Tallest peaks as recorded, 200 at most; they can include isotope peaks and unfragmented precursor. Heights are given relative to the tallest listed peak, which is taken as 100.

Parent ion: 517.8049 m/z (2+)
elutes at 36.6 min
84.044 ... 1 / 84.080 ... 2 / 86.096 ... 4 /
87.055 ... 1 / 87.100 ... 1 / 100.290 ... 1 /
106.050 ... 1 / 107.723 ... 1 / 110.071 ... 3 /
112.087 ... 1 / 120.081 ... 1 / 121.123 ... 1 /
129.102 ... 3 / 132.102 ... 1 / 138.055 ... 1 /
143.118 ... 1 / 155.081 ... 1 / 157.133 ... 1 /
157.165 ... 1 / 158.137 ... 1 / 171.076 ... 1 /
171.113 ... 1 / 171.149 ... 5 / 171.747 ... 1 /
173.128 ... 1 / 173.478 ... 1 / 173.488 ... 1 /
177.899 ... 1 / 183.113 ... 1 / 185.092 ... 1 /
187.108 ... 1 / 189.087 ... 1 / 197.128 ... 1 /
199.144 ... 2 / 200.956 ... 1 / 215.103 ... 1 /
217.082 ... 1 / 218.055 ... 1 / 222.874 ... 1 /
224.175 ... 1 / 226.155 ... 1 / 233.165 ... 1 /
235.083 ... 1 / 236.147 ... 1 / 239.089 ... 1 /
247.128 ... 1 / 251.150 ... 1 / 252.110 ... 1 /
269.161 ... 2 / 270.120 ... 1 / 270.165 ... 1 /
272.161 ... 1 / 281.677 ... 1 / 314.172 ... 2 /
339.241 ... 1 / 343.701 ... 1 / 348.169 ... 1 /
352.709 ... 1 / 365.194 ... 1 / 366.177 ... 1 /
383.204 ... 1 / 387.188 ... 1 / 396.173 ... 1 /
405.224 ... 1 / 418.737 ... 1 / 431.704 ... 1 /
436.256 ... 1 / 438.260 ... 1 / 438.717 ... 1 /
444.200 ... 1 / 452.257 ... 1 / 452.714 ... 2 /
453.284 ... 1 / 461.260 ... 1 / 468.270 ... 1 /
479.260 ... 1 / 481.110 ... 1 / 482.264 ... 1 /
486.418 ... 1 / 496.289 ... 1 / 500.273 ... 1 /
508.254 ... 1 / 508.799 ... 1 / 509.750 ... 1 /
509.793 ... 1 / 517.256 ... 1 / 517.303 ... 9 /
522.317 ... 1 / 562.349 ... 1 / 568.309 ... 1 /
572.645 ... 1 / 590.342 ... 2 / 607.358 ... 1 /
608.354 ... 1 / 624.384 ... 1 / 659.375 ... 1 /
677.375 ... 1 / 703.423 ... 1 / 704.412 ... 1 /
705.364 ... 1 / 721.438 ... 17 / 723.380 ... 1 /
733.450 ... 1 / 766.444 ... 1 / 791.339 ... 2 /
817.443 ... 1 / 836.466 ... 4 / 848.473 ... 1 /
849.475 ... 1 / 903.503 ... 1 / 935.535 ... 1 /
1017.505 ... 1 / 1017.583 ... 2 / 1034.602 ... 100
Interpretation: VVDPKLNHI
P(correct): 99%
Molecular formula: C47H79N13O13 | Monoisotopic mass: 1033.5920 Da | Intensity explained: 75% | Observed mass: 1033.595 Da
Explained peaks:
84.080	imm(K-NH3)
86.096	imm(L/I)
87.055	imm(N)
87.100	imm(L/I) 13C
110.071	imm(H)
132.102	y1
171.149	a2
199.144	b2
251.150	y2-H2O
269.161	y2
270.165	y2 13C
314.172	b3
339.241	internal-PKL
352.709	y6-NH3^2+
365.194	y3-H2O
366.177	y3-NH3
383.204	y3
418.737	y7^2+
452.257	b8^2+
453.284	internal-PKLN
468.270	y8^2+
479.260	y4-NH3
496.289	y4
508.799	prec-H2O^2+
590.342	internal-PKLNH
607.358	y5-NH3
624.384	y5
704.412	y6-NH3
721.438	y6
766.444	b7
836.466	y7
903.503	b8
935.535	y8
1034.602	prec

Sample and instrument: Taxon: Homo sapiens. Sample conditions: run type: fraction series; strain: SK-N-MC expressing HLA-A*02:01; material: cells; health: Ewing sarcoma; treatment: untreated; extract: HLA class I peptides (bb7.2 immunoprecipitation); fraction: 6. Protease digestion: not performed. Instrument for these spectra: Orbitrap Fusion.